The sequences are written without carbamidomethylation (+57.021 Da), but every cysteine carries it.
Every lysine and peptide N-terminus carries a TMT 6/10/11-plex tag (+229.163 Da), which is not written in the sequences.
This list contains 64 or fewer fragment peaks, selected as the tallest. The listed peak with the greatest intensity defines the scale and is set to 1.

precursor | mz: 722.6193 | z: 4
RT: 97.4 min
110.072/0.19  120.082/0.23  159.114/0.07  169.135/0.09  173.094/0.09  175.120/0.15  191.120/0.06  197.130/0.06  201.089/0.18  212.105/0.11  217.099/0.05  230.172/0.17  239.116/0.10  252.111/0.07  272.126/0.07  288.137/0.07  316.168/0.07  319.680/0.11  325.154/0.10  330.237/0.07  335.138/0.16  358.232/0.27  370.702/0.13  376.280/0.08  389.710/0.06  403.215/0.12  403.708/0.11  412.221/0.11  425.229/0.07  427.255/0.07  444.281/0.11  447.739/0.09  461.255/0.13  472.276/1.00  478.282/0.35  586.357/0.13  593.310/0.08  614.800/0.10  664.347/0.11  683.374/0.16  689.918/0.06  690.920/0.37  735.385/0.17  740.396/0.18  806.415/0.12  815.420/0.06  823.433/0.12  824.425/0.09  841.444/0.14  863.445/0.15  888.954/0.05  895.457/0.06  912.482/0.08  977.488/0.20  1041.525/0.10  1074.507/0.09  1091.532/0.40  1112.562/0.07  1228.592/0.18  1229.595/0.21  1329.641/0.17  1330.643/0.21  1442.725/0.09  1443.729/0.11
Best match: QNPNGTAEAFSVLTHNNGAAADW(kyn)LR, probability 90%
Calculated mass: 2886.4212 Da
Precursor mass error: +9.3 ppm
Explained intensity: 74%
Bonds covered: 20 of 24
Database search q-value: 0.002
Species: Desulfitobacterium hafniense
Precursor neutral mass: 2886.448 Da
Order not shown by the fragments: P3-N4, F10-V12, W23-L24
Peak assignments:
110.072/0.19(immonium H)  120.082/0.23(immonium F)  159.114/0.07(unknown)  169.135/0.09(unknown)  173.094/0.09(internal TA)  175.120/0.15(y1)  191.120/0.06(unknown)  197.130/0.06(unknown)  201.089/0.18(internal AE)  212.105/0.11(internal NP)  217.099/0.05(unknown)  230.172/0.17(cleaved tag)  239.116/0.10(internal TH)  252.111/0.07(internal HN)  272.126/0.07(internal AEA)  288.137/0.07(unknown)  316.168/0.07(unknown)  319.680/0.11(unknown)  325.154/0.10(unknown)  330.237/0.07(a1)  335.138/0.16(unknown)  358.232/0.27(b1)  370.702/0.13(unknown)  376.280/0.08(unknown)  389.710/0.06(unknown)  403.215/0.12(unknown)  403.708/0.11(unknown)  412.221/0.11(unknown)  425.229/0.07(unknown)  427.255/0.07(unknown)  444.281/0.11(a2)  447.739/0.09(unknown)  461.255/0.13(y3-NH3)  472.276/1.00(b2)  478.282/0.35(y3)  586.357/0.13(unknown)  593.310/0.08(y4)  614.800/0.10(y11(2+))  664.347/0.11(y5)  683.374/0.16(b4)  689.918/0.06(unknown)  690.920/0.37(unknown)  735.385/0.17(y6)  740.396/0.18(b5)  806.415/0.12(y7)  815.420/0.06(unknown)  823.433/0.12(b6-H2O)  824.425/0.09(b6-NH3)  841.444/0.14(b6)  863.445/0.15(y8)  888.954/0.05(unknown)  895.457/0.06(b7-NH3)  912.482/0.08(b7)  977.488/0.20(y9)  1041.525/0.10(b8)  1074.507/0.09(y10-NH3)  1091.532/0.40(y10)  1112.562/0.07(b9)  1228.592/0.18(y11)  1229.595/0.21(y11 isotope)  1329.641/0.17(y12)  1330.643/0.21(y12 isotope)  1442.725/0.09(y13)  1443.729/0.11(y13 isotope)

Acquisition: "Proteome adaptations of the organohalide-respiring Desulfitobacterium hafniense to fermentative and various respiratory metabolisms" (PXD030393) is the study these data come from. The sample under study is from Desulfitobacterium hafniense DCB-2. Recorded for this sample: strain: DCB-2; material: cells; extract: OFF-Gel peptide fraction; fraction: 05. Peptides were produced with trypsin as the protease. The instrument was Orbitrap Fusion Lumos, and the fragmentation method was HCD.